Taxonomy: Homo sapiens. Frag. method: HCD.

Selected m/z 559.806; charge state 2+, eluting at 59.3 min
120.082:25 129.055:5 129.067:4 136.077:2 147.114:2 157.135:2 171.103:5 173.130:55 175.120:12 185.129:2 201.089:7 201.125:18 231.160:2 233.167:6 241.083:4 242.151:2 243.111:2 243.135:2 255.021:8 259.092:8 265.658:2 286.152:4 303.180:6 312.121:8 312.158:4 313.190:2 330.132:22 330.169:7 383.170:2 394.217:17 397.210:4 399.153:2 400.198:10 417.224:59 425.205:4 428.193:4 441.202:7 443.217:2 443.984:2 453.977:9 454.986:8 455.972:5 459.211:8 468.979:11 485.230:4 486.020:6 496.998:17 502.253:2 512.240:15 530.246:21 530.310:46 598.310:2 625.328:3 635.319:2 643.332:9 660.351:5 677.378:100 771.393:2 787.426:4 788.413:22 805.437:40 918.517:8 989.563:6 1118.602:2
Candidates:
1) EAIQFINQR: 99%
Mods: none; Source protein: Aldehyde dehydrogenase, dimeric NADP-preferring (ALDH3A1, P30838); Taxon: Homo sapiens; Observed mass: 1117.597 Da; Residues whose order the peaks leave open: none
Ions assigned: 120.082 -> immonium F, 157.135 -> int. AI-CO, 175.120 -> y1, 185.129 -> int. AI, 201.089 -> b2, 242.151 -> int. IQ, 243.111 -> int. NQ, 265.658 -> y4 2+, 286.152 -> y2-NH3, 303.180 -> y2, 313.190 -> int. AIQ, 400.198 -> y3-NH3, 417.224 -> y3, 425.205 -> b4-NH3, 530.310 -> y4, 660.351 -> y5-NH3, 677.378 -> y5, 788.413 -> y6-NH3, 805.437 -> y6, 918.517 -> y7, 989.563 -> y8, 1118.602 -> precursor